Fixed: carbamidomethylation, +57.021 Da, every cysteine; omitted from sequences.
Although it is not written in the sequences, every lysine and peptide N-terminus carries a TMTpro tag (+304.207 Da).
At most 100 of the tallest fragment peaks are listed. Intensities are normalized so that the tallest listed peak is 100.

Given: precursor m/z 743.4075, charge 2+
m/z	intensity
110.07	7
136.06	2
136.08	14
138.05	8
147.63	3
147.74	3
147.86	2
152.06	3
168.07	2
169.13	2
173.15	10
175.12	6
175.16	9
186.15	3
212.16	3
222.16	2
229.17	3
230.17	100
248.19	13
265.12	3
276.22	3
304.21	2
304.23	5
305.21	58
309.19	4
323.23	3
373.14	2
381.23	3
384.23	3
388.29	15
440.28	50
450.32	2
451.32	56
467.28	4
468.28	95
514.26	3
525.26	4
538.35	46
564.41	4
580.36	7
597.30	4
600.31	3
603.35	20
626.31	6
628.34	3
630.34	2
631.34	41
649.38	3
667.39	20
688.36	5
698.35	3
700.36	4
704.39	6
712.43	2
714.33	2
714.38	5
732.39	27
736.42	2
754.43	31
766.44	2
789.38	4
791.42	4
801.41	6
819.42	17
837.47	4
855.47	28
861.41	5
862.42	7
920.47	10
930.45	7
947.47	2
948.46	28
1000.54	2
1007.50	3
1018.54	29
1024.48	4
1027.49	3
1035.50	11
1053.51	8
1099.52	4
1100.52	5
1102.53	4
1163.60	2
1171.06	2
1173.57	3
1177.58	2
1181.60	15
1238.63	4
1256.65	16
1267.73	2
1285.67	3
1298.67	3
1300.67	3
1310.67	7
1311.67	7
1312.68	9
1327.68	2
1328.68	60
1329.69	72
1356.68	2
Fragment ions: 451.32 y1, 538.35 y2, 667.39 y3, 754.43 y4, 855.47 y5, 1018.54 y6, 468.28 b1, 631.34 b2, 732.39 b3, 819.42 b4, 948.46 b5, 1035.50 b6, 649.38 y3-H2O, 736.42 y4-H2O, 837.47 y5-H2O, 714.38 b3-H2O, 801.41 b4-H2O, 930.45 b5-H2O, 440.28 a1, 603.35 a2, 704.39 a3, 791.42 a4, 920.47 a5, 1007.50 a6, 265.12 YT internal, 136.08 immonium Y, 305.21 intact tag
Suggested sequence: YYTSESK
Confidence in the match: almost certain
Calculated monoisotopic mass: 1484.8008 Da | Source protein: Cytochrome b5 type B (CYB5B, O43169) | Residues: 142-148 | Taxon: Homo sapiens | Residues whose order the peaks leave open: none

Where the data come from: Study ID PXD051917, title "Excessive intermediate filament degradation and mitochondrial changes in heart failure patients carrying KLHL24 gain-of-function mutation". Sample origin: Homo sapiens. Peptides were generated by digestion with trypsin. Precursors were fragmented using HCD; instrument: Orbitrap Exploris 480.